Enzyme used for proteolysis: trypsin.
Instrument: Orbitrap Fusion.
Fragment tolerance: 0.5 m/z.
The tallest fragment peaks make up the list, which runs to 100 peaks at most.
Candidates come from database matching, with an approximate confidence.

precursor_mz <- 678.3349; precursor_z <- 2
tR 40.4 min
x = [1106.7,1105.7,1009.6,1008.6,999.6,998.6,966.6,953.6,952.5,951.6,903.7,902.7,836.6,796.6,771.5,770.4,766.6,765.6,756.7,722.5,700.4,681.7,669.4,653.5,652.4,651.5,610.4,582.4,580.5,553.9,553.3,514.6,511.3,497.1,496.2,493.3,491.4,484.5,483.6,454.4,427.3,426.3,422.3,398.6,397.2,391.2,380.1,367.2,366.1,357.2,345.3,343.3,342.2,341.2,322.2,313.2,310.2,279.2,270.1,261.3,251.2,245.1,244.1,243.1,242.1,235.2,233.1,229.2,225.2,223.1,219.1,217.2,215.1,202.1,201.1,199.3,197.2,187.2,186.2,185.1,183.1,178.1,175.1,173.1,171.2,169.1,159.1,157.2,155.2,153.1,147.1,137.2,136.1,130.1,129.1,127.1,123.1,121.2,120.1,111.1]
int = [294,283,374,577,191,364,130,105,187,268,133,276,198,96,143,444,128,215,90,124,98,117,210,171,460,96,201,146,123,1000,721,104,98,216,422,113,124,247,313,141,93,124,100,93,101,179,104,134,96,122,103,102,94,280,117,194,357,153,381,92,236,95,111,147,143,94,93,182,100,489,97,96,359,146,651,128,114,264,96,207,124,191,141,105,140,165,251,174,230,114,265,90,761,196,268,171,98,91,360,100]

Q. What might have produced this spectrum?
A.
#1 YSPGDALGVWYK [0.99]

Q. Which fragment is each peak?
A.
129.1,y1-H2O
147.1,y1
159.1,imm. W
223.1,a2
233.1,b2-H2O
251.2,b2
310.2,y2
496.2,y3
553.3,y10²⁺
652.4,y5
653.5,y5+i
669.4,prec-H2O²⁺
765.6,y6
766.6,y6+i
836.6,y7
951.6,y8
952.5,y8+i
1008.6,y9
1009.6,y9+i
1105.7,y10

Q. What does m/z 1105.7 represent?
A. That peak, m/z 1105.7, is y10: the last 10 residues (PGDALGVWYK), charge 1+.

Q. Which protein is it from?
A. Sulfite reductase [NADPH] flavoprotein alpha-component (cysJ, P57503), residues 272 to 283.